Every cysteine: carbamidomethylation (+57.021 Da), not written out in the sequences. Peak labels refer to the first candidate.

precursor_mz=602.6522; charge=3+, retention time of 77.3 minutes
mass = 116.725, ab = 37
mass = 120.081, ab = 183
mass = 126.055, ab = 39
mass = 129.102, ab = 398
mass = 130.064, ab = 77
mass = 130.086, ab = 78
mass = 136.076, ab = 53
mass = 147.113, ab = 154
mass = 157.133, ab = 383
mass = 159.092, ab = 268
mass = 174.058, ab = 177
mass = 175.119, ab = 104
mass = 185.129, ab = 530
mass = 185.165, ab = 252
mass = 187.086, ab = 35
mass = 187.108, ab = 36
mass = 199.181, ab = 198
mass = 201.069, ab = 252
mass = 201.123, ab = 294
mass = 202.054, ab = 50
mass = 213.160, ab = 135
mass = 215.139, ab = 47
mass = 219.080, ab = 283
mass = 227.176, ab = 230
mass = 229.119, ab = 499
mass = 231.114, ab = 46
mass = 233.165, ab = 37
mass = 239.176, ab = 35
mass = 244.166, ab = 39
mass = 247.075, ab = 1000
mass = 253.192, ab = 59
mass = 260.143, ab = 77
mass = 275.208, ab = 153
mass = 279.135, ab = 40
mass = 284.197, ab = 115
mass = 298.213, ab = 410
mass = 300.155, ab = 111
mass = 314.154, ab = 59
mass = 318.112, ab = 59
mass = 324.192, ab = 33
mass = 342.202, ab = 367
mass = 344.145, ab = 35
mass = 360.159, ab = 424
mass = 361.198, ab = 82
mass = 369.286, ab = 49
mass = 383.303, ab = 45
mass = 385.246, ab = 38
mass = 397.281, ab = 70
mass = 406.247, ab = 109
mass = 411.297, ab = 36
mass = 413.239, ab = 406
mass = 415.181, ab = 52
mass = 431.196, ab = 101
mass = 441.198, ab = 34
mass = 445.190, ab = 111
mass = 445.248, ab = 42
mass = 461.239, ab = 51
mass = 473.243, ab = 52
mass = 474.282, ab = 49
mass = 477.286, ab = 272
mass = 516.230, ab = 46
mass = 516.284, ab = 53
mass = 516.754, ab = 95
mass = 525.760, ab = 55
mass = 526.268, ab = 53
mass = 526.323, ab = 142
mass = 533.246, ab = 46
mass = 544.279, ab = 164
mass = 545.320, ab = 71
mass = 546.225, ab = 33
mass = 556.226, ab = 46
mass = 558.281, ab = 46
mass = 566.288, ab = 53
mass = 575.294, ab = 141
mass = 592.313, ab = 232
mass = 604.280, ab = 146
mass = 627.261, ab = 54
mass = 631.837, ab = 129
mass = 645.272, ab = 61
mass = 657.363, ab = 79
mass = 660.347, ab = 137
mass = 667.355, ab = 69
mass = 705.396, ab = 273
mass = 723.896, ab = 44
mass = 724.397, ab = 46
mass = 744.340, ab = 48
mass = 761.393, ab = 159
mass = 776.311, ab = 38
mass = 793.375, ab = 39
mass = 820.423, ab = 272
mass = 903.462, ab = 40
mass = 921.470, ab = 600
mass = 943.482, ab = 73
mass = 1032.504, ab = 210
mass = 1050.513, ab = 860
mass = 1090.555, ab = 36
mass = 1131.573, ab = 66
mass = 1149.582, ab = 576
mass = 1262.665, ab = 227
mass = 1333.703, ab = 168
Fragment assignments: {"y_1": 147.113, "y_2": 275.208, "y_3": 406.247, "y_4": 477.286, "y_5": 592.313, "y_6": 705.396, "y_7": 820.423, "y_8": 921.470, "y_8++": 461.239, "y_9": 1050.513, "y_9++": 525.760, "y_10": 1149.582, "y_10++": 575.294, "y_11": 1262.665, "y_11++": 631.837, "y_12": 1333.703, "y_12++": 667.355, "y_13++": 723.896, "b_2": 247.075, "b_3": 360.159, "b_4": 473.243, "b_5": 544.279, "b_6": 657.363, "y_1-H2O": 129.102, "y_1-NH3": 130.086, "y_8-H2O": 903.462, "y_9-H2O": 1032.504, "y_9-H2O++": 516.754, "y_10-H2O": 1131.573, "y_10-H2O++": 566.288, "b_5-H2O": 526.268, "a_2": 219.080, "a_4": 445.248, "a_5": 516.284, "internal LA-CO": 157.133, "internal LA": 185.129, "internal LV-CO": 185.165, "internal LL-CO": 199.181, "internal DL-CO": 201.123, "internal LV": 213.160, "internal LL": 227.176, "internal DL": 229.119, "internal MK": 260.143, "internal ALV": 284.197, "internal LLA": 298.213, "internal LDA": 300.155, "internal DAM": 318.112, "internal DLL": 342.202, "internal DLD": 344.145, "internal LALV": 397.281, "internal LLAL": 411.297, "internal DLLA": 413.239, "internal DLDA": 415.181, "internal LDAM": 431.196, "internal VETD": 445.190, "y_13++ M+1": 724.397}
Best match: MDLLALVETDLDAMKK
Match probability: 99%
Mods: none | Chemical formula: C78H136N18O26S2 | Monoisotopic mass: 1804.9315 Da | Explained intensity: 79% | Precursor neutral mass: 1804.935 Da | Order not fixed by the main ion series: M1-D2

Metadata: Peptides were produced with trypsin as the protease. The instrument was Orbitrap Exploris 480, and the fragmentation method was HCD.